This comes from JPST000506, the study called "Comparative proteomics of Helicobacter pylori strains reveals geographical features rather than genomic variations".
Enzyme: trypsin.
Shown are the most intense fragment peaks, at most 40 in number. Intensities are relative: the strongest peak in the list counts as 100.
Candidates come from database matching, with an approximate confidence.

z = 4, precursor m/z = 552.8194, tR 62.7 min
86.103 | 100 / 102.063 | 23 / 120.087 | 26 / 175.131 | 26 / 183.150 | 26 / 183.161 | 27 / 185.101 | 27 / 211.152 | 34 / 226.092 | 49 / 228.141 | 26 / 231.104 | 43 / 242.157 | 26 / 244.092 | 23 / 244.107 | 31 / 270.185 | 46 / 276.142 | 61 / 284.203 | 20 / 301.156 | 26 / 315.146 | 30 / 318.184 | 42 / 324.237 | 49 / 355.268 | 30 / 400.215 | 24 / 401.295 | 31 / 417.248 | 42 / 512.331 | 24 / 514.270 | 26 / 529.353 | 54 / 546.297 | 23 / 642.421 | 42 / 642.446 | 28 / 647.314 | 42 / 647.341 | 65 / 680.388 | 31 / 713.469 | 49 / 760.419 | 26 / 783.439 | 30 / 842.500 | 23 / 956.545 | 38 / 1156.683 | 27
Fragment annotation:
276.142 b2
324.237 internal-PIL
401.295 y3
512.331 y4-NH3
529.353 y4
642.421 y5
713.469 y6
842.500 y7
956.545 y8
1156.683 y10
Candidate sequences:
* FQPILLNEPSINEALQILR (confidence 90%)
Calculated monoisotopic mass: 2207.2314 Da | Intensity explained: 28% | Bonds covered: 8 of 18 | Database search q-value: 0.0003 | Taxon: Helicobacter pylori | Order taken from the database: F1-Q2, P3-P9, S10-I11, I17-R19
Likely also present: VGILVWDLITEVNGK [z=3] - b3 270.185, y3 318.184, y4 417.248, y5 546.297, y6 647.341, y7 760.419, b7 783.439